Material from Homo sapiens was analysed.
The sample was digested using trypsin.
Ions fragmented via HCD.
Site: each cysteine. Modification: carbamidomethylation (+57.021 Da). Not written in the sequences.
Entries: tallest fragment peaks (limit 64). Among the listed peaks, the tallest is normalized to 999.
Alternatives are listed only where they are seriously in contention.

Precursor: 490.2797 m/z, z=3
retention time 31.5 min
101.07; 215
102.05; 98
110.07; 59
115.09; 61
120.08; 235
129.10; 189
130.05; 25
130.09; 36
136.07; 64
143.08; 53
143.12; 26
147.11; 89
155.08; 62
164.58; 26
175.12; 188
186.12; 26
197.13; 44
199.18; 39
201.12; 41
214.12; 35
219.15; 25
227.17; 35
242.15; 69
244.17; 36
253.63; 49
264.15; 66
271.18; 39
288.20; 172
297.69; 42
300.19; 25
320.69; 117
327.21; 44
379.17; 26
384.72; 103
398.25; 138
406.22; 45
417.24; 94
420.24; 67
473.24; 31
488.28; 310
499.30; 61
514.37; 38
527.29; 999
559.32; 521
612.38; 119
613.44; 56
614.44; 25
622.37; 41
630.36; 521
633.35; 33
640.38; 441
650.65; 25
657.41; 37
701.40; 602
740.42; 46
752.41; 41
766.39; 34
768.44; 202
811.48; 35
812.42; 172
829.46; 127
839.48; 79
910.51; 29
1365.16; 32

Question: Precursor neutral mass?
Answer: Neutral mass: 1467.817 Da; formula: (m/z − 1.00728) × 3.

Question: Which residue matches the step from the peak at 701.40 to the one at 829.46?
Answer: For a gap of 128.06, the match is glutamine (Q), with residue mass 128.06.

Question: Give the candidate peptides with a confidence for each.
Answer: RVAAELQAAAAELR
Match confidence: near certain

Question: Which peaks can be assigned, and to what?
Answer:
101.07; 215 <Q immonium>
102.05; 98 <E immonium>
110.07; 59 <?>
115.09; 61 <int(AA-28)>
120.08; 235 <b2-17^2>
129.10; 189 <?>
130.05; 25 <?>
130.09; 36 <?>
136.07; 64 <?>
143.08; 53 <int(AA)>
143.12; 26 <?>
147.11; 89 <?>
155.08; 62 <?>
164.58; 26 <?>
175.12; 188 <y1>
186.12; 26 <?>
197.13; 44 <?>
199.18; 39 <?>
201.12; 41 <?>
214.12; 35 <int(AAA)>
219.15; 25 <?>
227.17; 35 <?>
242.15; 69 <int(LQ)>
244.17; 36 <?>
253.63; 49 <?>
264.15; 66 <b5^2>
271.18; 39 <y2-17>
288.20; 172 <y2>
297.69; 42 <?>
300.19; 25 <?>
320.69; 117 <b6^2>
327.21; 44 <b3>
379.17; 26 <?>
384.72; 103 <b7^2>
398.25; 138 <b4>
406.22; 45 <y8-18^2>
417.24; 94 <y3>
420.24; 67 <b8^2>
473.24; 31 <?>
488.28; 310 <y4>
499.30; 61 <a5>
514.37; 38 <?>
527.29; 999 <b5>
559.32; 521 <y5>
612.38; 119 <a6>
613.44; 56 <?>
614.44; 25 <?>
622.37; 41 <b6-18>
630.36; 521 <y6>
633.35; 33 <?>
640.38; 441 <b6>
650.65; 25 <?>
657.41; 37 <?>
701.40; 602 <y7>
740.42; 46 <?>
752.41; 41 <?>
766.39; 34 <?>
768.44; 202 <b7>
811.48; 35 <a8>
812.42; 172 <y8-17>
829.46; 127 <y8>
839.48; 79 <b8>
910.51; 29 <b9>
1365.16; 32 <?>

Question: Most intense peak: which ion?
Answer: m/z 527.29 is due to b5, that is, the first 5 residues (RVAAE), charge 1+.

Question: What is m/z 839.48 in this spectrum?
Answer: m/z 839.48: b8, the first 8 residues (RVAAELQA), charge 1+.